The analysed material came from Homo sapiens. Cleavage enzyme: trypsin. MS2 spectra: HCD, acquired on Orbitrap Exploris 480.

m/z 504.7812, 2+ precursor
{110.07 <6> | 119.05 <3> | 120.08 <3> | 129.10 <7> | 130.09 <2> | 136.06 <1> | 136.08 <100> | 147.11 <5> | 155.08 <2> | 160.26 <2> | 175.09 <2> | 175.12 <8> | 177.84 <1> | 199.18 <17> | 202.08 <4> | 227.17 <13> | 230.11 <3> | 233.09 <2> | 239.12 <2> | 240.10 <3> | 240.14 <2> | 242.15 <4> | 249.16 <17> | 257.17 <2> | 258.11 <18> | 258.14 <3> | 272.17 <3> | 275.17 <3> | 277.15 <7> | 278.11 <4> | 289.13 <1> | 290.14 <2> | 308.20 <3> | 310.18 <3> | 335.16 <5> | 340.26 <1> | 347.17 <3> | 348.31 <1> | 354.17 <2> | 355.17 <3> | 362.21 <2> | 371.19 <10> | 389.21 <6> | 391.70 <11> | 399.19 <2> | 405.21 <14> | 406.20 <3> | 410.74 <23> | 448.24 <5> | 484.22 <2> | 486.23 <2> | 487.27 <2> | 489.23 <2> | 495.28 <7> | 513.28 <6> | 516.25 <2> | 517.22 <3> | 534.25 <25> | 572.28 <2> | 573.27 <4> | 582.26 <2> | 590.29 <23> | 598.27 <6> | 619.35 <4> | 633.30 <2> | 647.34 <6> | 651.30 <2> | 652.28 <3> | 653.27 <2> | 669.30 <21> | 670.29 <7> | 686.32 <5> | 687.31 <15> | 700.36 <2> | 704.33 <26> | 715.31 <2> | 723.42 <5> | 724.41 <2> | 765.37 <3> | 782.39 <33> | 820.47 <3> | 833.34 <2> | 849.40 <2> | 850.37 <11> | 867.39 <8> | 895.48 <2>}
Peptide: IIIANHGDR
Confidence: 99%
Modifications: none; Calculated monoisotopic mass: 1007.5512 Da; Bond coverage: 8 of 8; Taxon: Homo sapiens; Order not fixed by the main ion series: none
Interpreted peaks: imm H = 110.07 | y(1) = 175.12 | a(2) = 199.18 | b(2) = 227.17 | y(2) = 290.14 | y(6)^2 = 335.16 | b(3) = 340.26 | y(3) = 347.17 | y(7)^2 = 391.70 | y(8)^2 = 448.24 | y(4) = 484.22 | y(5) = 598.27 | y(6)-H2O = 651.30 | y(6)-NH3 = 652.28 | y(6) = 669.30 | y(7)-NH3 = 765.37 | y(7) = 782.39 | y(8) = 895.48